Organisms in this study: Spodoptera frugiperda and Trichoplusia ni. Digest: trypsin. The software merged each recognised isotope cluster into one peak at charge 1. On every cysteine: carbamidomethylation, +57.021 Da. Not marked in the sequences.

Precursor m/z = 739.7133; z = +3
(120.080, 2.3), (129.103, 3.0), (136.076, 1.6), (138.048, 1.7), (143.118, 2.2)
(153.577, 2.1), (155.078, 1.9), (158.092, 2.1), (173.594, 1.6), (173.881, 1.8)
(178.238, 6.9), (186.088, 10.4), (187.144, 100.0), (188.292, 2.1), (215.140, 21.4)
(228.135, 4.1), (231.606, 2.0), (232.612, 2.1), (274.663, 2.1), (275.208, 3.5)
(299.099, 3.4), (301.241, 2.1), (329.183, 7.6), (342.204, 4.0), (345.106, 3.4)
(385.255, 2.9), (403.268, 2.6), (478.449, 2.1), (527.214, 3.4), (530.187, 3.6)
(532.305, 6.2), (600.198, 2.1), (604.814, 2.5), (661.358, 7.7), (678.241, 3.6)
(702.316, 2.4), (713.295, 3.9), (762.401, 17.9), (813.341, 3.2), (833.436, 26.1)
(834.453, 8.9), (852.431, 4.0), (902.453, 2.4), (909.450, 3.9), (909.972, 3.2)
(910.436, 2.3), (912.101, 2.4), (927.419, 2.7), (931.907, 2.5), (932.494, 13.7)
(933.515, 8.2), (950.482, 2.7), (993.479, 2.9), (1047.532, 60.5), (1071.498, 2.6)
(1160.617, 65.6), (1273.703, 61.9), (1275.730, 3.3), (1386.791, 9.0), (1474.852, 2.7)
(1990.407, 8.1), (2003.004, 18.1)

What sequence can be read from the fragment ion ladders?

Charge 3+ and m/z 739.7133 put the neutral mass of the precursor at 2216.118 Da.

y ladder, read from the C-terminal end, beginning with water plus a proton (19.018):
y2 275.208: +256.190 = maybe K + K
y3 403.268: +128.060 = Q
y4 532.305: +129.037 = E
y5 661.358: +129.053 = E
y6 762.401: +101.043 = T
y7 833.436: +71.035 = A
y8 932.494: +99.058 = V
y9 1047.532: +115.038 = D
y10 1160.617: +113.085 = L/I
y11 1273.703: +113.086 = L/I
y12 1386.791: +113.088 = L/I
y? 2003.004: +616.213 = a gap (residues unknown)
From the final y ion to the full peptide (MH+): 214.12 = a gap, perhaps L/I + T

b ladder, read from the N-terminal end, beginning with a proton (1.007):
b2 215.140: +214.133 = a gap, perhaps L/I + T
b3 329.183: +114.043 = N

Given the precursor mass, the b ion at 329.183 and the y ion at 1386.791 break bonds that are 502.16 apart: a gap (residues unknown)

So far the sequence reads <gap 214.133>N<gap 502.16>LLLDVATEEQ<gap 256.190>, with masses in place of the unread parts. L = Leu or Ile.

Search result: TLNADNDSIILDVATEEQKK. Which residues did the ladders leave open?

- TL: calculated 214.132, observed 214.133
- ADNDS: calculated 502.166, observed 502.16
- KK: calculated 256.190, observed 256.190
Total: 2216.117 Da calculated, 2216.118 Da from the precursor.

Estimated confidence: confident
Peak identities:
275.21: y2
403.27: y3
532.31: y4
661.36: y5
762.40: y6
833.44: y7
932.49: y8
1047.53: y9
1160.62: y10
1273.70: y11
1386.79: y12
909.45: y16 2+
2003.00: y18
215.14: b2
329.18: b3
129.10: y1-H2O
385.26: y3-H2O
993.48: y18-NH3 2+
813.34: b8-H2O
927.42: b9-NH3
187.14: a2
158.09: NA-CO internal
186.09: NA internal
228.14: LN internal
342.20: ILD internal
345.11: DND internal